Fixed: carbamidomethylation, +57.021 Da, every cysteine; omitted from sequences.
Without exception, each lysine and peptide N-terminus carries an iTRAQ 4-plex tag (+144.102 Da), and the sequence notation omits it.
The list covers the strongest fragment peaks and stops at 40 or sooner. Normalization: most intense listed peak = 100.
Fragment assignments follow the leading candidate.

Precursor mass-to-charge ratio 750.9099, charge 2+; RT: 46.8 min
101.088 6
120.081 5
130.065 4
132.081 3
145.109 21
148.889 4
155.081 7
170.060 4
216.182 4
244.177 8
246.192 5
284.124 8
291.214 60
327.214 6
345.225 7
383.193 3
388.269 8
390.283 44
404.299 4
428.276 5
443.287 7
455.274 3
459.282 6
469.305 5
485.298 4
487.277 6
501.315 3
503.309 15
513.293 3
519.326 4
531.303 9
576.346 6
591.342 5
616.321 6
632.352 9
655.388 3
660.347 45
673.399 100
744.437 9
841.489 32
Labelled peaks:
mz,ion
291.214,y1 +K
390.283,y2 +V
519.326,y3 +E
576.346,y4 +G
673.399,y5 +P
744.437,y6 +A
841.489,y7 +P
244.177,b1 +V
345.225,b2 +T
531.303,b3 +W
660.347,b4 +E
501.315,y3-H2O
655.388,y5-H2O
327.214,b2-H2O
513.293,b3-H2O
216.182,a1
503.309,a3
632.352,a4
155.081,internal PG
284.124,internal PGE
383.193,internal PGEV
145.109,cleaved tag
Sequences that fit:
1. VTWEPAPGEVK, 90%
PTMs: only the fixed ones
Elemental formula: C64[13C]6H109N15[15N]2O19
Monoisotopic mass: 1499.8228 Da
Precursor mass error: -11.7 ppm
Explained intensity: 82%
Bond coverage: 10 of 10
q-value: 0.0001
Species: Homo sapiens
Precursor neutral mass: 1499.805 Da

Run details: The biological source of the sample is Homo sapiens. Conditions of this sample: material: brain vessel tissue; groups in itraq mix: control and three intracranial aneurysm subgroups (pooled). Protease for the digest: trypsin. Peptides were fragmented with HCD and the spectra were recorded on LTQ Orbitrap.